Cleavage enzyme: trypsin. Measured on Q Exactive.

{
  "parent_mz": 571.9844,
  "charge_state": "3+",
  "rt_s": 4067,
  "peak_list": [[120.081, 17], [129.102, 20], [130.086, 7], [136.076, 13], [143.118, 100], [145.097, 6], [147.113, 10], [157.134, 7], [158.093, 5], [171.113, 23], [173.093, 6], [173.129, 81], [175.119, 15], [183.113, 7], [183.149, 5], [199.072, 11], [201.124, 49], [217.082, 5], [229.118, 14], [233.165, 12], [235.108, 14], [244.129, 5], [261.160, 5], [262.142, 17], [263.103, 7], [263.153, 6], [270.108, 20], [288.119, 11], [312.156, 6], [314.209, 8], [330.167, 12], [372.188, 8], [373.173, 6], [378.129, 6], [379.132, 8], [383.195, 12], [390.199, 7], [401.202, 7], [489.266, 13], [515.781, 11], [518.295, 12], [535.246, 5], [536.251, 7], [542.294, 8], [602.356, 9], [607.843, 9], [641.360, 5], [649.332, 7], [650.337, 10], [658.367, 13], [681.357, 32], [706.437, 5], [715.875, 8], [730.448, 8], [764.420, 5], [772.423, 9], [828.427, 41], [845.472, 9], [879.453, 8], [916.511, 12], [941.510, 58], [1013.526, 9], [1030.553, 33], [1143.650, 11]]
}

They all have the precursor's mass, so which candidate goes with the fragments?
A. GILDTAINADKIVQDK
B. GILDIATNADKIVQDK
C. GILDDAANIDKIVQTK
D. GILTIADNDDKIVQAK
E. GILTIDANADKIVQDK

A fits best. Series b and y, matched ions: 16 for A, 14 for B, 5 for C, 7 for D and 13 for E.

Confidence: 99%
Interpreted peaks: 147.113 (y1 +K), 262.142 (y2 +D), 390.199 (y3 +Q), 489.266 (y4 +V), 602.356 (y5 +I), 730.448 (y6 +K), 845.472 (y7 +D), 916.511 (y8 +A), 1030.553 (y9 +N), 515.781 (y9^2), 1143.650 (y10 +I), 607.843 (y11^2 +A), 658.367 (y12^2 +T), 715.875 (y13^2 +D), 772.423 (y14^2 +L), 171.113 (b2 +GI), 129.102 (y1-H2O), 130.086 (y1-NH3), 244.129 (y2-H2O), 372.188 (y3-H2O), 373.173 (y3-NH3), 1013.526 (y9-NH3), 143.118 (a2), 270.108 (internal DTA-H2O), 288.119 (internal DTA), 312.156 (internal LDT-H2O), 330.167 (internal LDT), 401.202 (internal LDTA)